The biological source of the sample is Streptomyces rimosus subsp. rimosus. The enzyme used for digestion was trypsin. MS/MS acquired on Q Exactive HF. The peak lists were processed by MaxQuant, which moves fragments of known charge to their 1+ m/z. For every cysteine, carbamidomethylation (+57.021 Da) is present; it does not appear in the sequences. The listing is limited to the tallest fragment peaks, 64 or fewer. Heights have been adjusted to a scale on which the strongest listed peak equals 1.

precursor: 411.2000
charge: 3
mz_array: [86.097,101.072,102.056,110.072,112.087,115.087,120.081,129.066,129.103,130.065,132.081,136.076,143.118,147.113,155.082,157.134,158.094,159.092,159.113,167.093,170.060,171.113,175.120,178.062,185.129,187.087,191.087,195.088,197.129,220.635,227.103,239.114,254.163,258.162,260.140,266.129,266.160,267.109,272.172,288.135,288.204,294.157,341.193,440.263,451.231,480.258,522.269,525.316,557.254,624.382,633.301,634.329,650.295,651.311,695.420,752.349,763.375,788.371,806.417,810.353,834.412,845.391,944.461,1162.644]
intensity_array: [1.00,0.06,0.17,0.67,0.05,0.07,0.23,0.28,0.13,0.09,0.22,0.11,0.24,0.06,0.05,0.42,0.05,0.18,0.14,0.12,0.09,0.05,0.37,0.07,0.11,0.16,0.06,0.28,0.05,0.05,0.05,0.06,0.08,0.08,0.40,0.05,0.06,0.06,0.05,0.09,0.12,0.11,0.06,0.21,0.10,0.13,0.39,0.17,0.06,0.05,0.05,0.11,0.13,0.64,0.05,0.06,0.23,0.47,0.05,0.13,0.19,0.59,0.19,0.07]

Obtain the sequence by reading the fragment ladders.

The precursor ion at m/z 411.2000 carries charge 3+, so its neutral mass is 1230.578 Da.

y series read C-terminus first; origin at water plus a proton (19.018):
y1 175.120: +156.102 = R
y3 451.231: +276.111 = a gap, perhaps E + F
y4 522.269: +71.038 = A
y5 651.311: +129.042 = E
y6 788.371: +137.060 = H
y7 845.391: +57.020 = G
y8 944.461: +99.070 = V
From the last y ion to the intact peptide (MH+): 287.12 = a gap, perhaps M + R, or T + W

Combined: <gap 287.12>VGHEA<gap 276.111>R. These steps give only the mass of each gap.

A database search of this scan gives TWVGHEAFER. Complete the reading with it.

Gap 287.12 -> TW (287.127)
Gap 276.111 -> FE (276.111)
The whole peptide comes to 1230.578 Da, against 1230.578 measured.

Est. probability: 99%
Annotation: 175.120 y1+, 451.231 y3+, 522.269 y4+, 651.311 y5+, 788.371 y6+, 845.391 y7+, 944.461 y8+, 288.135 b2+, 158.094 y1-NH3+, 633.301 y5-H2O+, 260.140 a2+, 167.093 int(GH-CO), 195.088 int(GH), 239.114 int(HE-CO), 267.109 int(HE), 294.157 int(VGH), 102.056 immonium E, 110.072 immonium H, 112.087 immonium R-NH3, 120.081 immonium F, 159.092 immonium W